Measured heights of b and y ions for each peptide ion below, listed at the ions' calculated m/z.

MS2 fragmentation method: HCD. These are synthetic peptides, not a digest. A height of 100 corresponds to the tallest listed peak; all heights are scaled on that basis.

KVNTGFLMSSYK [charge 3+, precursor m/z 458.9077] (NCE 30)
147.113	20 [y1]
250.645	3 [b5^2+]
308.144	4 [y5^2+]
310.176	23 [y2]
342.214	3 [b3]
397.208	18 [y3]
443.261	5 [b4]
484.240	80 [y4]
500.283	30 [b5]
517.255	1 [y9^2+]
533.273	4 [b10^2+]
615.281	100 [y5]
647.351	69 [b6]
728.365	30 [y6]
760.435	25 [b7]
875.433	5 [y7]

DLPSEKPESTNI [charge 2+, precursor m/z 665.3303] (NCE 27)
132.102	2 [y1]
229.118	10 [b2]
246.145	7 [y2]
347.193	1 [y3]
542.761	11 [b10^2+]
551.275	100 [y10^2+]
660.320	5 [y6]
788.415	3 [y7]
917.457	2 [y8]
1004.490	5 [y9]
1084.516	3 [b10]
1101.542	13 [y10]
1198.559	1 [b11]

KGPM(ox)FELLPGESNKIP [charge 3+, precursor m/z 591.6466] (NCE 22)
116.071	46 [y1]
229.155	1 [y2]
410.207	5 [b7^2+]
421.224	68 [y8^2+]
466.749	7 [b8^2+]
477.766	2 [y9^2+]
515.276	1 [b9^2+]
558.325	1 [y5]
706.323	4 [b6]
744.389	3 [y7]
772.893	18 [b14^2+]
819.407	25 [b7]
829.435	100 [b15^2+]
841.441	24 [y8]
932.491	46 [b8]

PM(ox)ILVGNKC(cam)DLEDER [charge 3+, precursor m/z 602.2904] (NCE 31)
175.119	29 [y1]
245.095	76 [b2]
304.162	100 [y2]
358.180	39 [b3]
419.188	10 [y3]
468.690	5 [y7^2+]
471.264	24 [b4]
515.265	4 [b9^2+]
532.737	13 [y8^2+]
548.231	18 [y4]
570.332	13 [b5]
572.778	8 [b10^2+]
589.759	4 [y9^2+]
618.270	26 [y10^2+]
627.353	4 [b6]
629.320	2 [b11^2+]
661.315	26 [y5]
667.804	34 [y11^2+]
724.346	31 [y12^2+]
741.396	4 [b7]
751.355	7 [b13^2+]
776.342	31 [y6]
780.888	37 [y13^2+]
854.406	12 [y14^2+]
869.491	1 [b8]
936.373	33 [y7]
1064.468	3 [y8]
1144.549	2 [b10]
1178.511	1 [y9]
1235.532	9 [y10]
1334.600	3 [y11]
1447.685	1 [y12]

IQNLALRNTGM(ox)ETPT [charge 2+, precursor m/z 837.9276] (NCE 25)
217.118	100 [y2]
242.150	16 [b2]
318.166	10 [y3]
356.193	10 [b3]
469.277	5 [b4]
540.314	3 [b5]
614.827	3 [b11^2+]
651.265	2 [y6]
653.398	2 [b6]
679.348	12 [b12^2+]
729.872	35 [b13^2+]
778.398	3 [b14^2+]
809.499	7 [b7]
866.356	2 [y8]
923.542	3 [b8]
1022.457	5 [y9]
1024.590	7 [b9]
1081.611	3 [b10]
1135.541	6 [y10]
1206.578	7 [y11]
1228.647	4 [b11]
1319.662	2 [y12]
1357.689	9 [b12]
1433.705	7 [y13]
1458.737	47 [b13]